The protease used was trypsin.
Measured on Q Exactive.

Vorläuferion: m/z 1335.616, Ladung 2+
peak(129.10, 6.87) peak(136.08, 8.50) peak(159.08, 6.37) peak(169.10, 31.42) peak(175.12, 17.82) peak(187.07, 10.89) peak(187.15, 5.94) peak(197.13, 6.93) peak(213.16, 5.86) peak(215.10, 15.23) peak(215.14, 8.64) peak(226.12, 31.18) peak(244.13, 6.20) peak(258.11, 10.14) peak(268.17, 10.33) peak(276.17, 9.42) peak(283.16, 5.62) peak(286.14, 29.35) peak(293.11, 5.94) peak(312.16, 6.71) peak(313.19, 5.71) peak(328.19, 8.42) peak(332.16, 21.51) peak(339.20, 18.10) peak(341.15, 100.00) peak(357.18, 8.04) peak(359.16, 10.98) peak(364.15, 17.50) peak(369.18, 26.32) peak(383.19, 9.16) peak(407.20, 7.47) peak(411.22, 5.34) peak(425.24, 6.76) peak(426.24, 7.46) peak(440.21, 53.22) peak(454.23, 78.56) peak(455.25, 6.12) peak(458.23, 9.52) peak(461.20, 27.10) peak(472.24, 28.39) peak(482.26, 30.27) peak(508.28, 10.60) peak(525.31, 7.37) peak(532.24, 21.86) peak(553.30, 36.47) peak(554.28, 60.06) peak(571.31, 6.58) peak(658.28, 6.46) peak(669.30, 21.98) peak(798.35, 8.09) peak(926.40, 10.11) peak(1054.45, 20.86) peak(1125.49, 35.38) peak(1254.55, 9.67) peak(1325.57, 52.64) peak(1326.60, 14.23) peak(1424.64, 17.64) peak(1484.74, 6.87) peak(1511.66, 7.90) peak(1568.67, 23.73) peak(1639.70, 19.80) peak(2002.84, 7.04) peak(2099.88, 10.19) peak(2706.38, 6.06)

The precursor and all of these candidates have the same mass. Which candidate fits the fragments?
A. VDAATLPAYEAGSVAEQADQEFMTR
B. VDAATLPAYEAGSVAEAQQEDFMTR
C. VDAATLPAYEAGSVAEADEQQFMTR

B
Matching b and y ions: 15 for A, 18 for B and 15 for C.

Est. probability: 99%
Peak assignments: 136.08 immonium Y | 159.08 int(DA-28) | 169.10 int(PA) | 175.12 y1 | 187.07 int(DA) | 187.15 int(TL-28) | 197.13 int(TL-18) | 215.10 b2 | 215.14 int(TL) | 226.12 int(AAT-18) | 244.13 int(AAT) | 258.11 int(QE) | 276.17 y2 | 286.14 b3 | 293.11 int(YE) | 332.16 int(PAY) | 357.18 b4 | 359.16 int(DAAT) | 364.15 int(AYE) | 407.20 y3 | 440.21 b5-18 | 458.23 b5 | 461.20 int(PAYE) | 532.24 int(PAYEA) | 553.30 b6-18 | 554.28 y4 | 571.31 b6 | 669.30 y5 | 798.35 y6 | 926.40 y7 | 1054.45 y8 | 1125.49 y9 | 1254.55 y10 | 1325.57 y11 | 1326.60 parent-18^2 | 1424.64 y12 | 1511.66 y13